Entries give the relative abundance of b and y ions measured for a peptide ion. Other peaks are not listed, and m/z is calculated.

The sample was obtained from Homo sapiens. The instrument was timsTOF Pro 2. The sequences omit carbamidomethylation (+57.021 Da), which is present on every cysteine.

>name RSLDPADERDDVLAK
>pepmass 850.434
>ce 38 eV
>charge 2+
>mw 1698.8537
#Mass, Rel. Int., Annotation
472.251, 87, b4
545.329, 100, y5
755.368, 83, b7
816.457, 89, y7
945.500, 31, y8
1228.617, 48, y11
//

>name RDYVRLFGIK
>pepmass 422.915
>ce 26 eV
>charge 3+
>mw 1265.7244
#Mass, Rel. Int., Annotation
272.135, 30, b2
317.218, 38, y3
345.688, 48, b5++
435.199, 31, b3
464.287, 26, y4
475.764, 32, b7++
504.275, 100, b8++
534.267, 83, b4
555.819, 33, y9++
560.817, 22, b9++
577.371, 21, y5
//

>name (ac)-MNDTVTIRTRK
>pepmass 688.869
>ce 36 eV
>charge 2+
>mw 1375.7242
#Mass, Rel. Int., Annotation
403.128, 79, b3
504.176, 56, b4
603.244, 99, b5
774.494, 100, y6
873.563, 52, y7
//

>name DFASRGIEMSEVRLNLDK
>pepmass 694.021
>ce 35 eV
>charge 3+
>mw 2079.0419
#Mass, Rel. Int., Annotation
262.140, 27, y2
263.103, 14, b2
375.224, 11, y3
421.172, 23, b4
429.264, 19, y7++
489.267, 19, y4
504.234, 25, b9++
537.301, 12, y9++
547.750, 18, b10++
577.273, 46, b5
602.351, 26, y5
602.821, 26, y10++
612.272, 26, b11++
634.294, 14, b6
739.856, 28, b13++
747.378, 16, b7
752.395, 27, y13++
758.452, 38, y6
830.446, 24, y14++
853.420, 24, b15++
857.520, 19, y7
873.962, 20, y15++
876.421, 62, b8
909.481, 20, y16++
909.962, 22, b16++
967.475, 100, b17++
983.015, 18, y17++
986.563, 4, y8
1007.461, 29, b9
1073.595, 20, y9
1094.494, 22, b10
1204.635, 19, y10
1223.536, 23, b11
//

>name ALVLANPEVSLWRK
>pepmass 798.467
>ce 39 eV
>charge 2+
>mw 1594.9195
#Mass, Rel. Int., Annotation
284.197, 57, b3
397.281, 58, b4
468.318, 49, b5
489.293, 39, y3
582.361, 59, b6
679.414, 62, b7
689.409, 26, y5
788.478, 50, y6
907.525, 5, b9
1014.573, 100, y8
1128.616, 21, y9
1199.653, 62, y10
1312.737, 43, y11
//

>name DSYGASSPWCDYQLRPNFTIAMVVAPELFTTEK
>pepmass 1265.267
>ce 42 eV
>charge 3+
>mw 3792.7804
#Mass, Rel. Int., Annotation
668.252, 35, b7
951.384, 19, b9
964.499, 81, y8
1082.577, 100, y19++
1134.604, 16, y10
1284.680, 59, y22++
1330.599, 51, b23++
1342.194, 69, y23++
1364.713, 48, y12
1380.133, 63, b24++
1650.807, 81, y28++
//

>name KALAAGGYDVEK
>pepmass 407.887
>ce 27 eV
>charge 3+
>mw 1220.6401
#Mass, Rel. Int., Annotation
375.224, 34, y3
384.261, 79, b4
455.298, 84, b5
490.251, 100, y4
512.319, 47, b6
569.341, 80, b7
653.314, 55, y5
710.336, 22, y6
767.357, 66, y7
838.394, 53, y8
847.431, 48, b9
//

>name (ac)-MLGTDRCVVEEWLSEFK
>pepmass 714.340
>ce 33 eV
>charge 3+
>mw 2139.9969
#Mass, Rel. Int., Annotation
294.181, 100, y2
510.256, 65, y4
583.790, 56, y9++
623.340, 37, y5
809.419, 37, y6
899.427, 67, y14++
927.938, 46, y15++
938.462, 26, y7
975.439, 47, b8
984.480, 44, y16++
1067.504, 52, y8
1074.507, 52, b9
1166.573, 44, y9
1265.641, 61, y10
//

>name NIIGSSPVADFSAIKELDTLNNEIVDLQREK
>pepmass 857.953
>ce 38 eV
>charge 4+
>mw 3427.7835
#Mass, Rel. Int., Annotation
228.134, 69, b2
341.218, 83, b3
398.240, 68, b4
485.272, 36, b5
565.314, 53, y9++
572.304, 29, b6
673.399, 59, y5
679.357, 65, y11++
768.425, 100, b8
788.426, 28, y6
839.462, 68, b9
871.970, 71, b17++
887.495, 43, y7
1093.571, 54, b21++
1101.557, 55, b11
1129.621, 40, y9
1238.158, 45, y21++
1259.627, 60, b13
1295.672, 65, y22++
1331.190, 45, y23++
1380.724, 95, y24++
1429.251, 25, y25++
//

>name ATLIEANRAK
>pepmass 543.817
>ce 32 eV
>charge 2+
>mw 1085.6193
#Mass, Rel. Int., Annotation
488.294, 38, y4
528.303, 29, b5
559.331, 14, y5
688.374, 100, y6
801.458, 68, y7
914.542, 31, y8
940.521, 20, b9
//

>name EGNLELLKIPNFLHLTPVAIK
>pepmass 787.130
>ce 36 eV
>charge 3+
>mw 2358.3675
#Mass, Rel. Int., Annotation
301.114, 58, b3
331.234, 30, y3
414.198, 51, b4
439.777, 52, y8++
496.319, 49, y9++
527.355, 57, y5
543.241, 40, b5
628.403, 63, y6
656.325, 41, b6
675.401, 100, y12++
684.880, 52, b12++
731.943, 70, y13++
741.422, 85, b13++
741.487, 26, y7
769.409, 44, b7
795.990, 43, y14++
809.951, 43, b14++
852.532, 81, y15++
866.493, 61, b15++
878.546, 43, y8
897.504, 11, b8
909.074, 49, y16++
973.596, 36, y17++
991.630, 15, y9
1010.588, 44, b9
1030.138, 61, y18++
1050.596, 69, b19++
1107.138, 34, b20++
1221.684, 32, b11
1349.794, 49, y12
//

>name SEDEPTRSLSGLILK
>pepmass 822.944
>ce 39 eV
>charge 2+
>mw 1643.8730
#Mass, Rel. Int., Annotation
260.197, 93, y2
373.281, 26, y3
543.386, 51, y5
902.385, 65, b8
1102.501, 58, b10
1272.607, 62, b12
1385.691, 100, b13
1498.775, 44, b14
//

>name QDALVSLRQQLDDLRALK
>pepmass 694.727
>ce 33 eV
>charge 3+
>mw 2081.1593
#Mass, Rel. Int., Annotation
300.713, 35, y5++
315.130, 29, b3
331.234, 57, y3
358.227, 37, y6++
428.214, 31, b4
527.282, 27, b5
570.312, 33, b10++
600.341, 45, y10++
600.419, 38, y5
614.314, 26, b6
678.391, 34, y11++
715.446, 26, y6
727.398, 7, b7
734.933, 34, y12++
778.449, 100, y13++
827.984, 91, y14++
830.473, 19, y7
876.474, 31, b15++
884.526, 34, y15++
911.992, 28, b16++
920.044, 14, y16++
943.557, 6, y8
968.534, 37, b17++
977.558, 29, y17++
//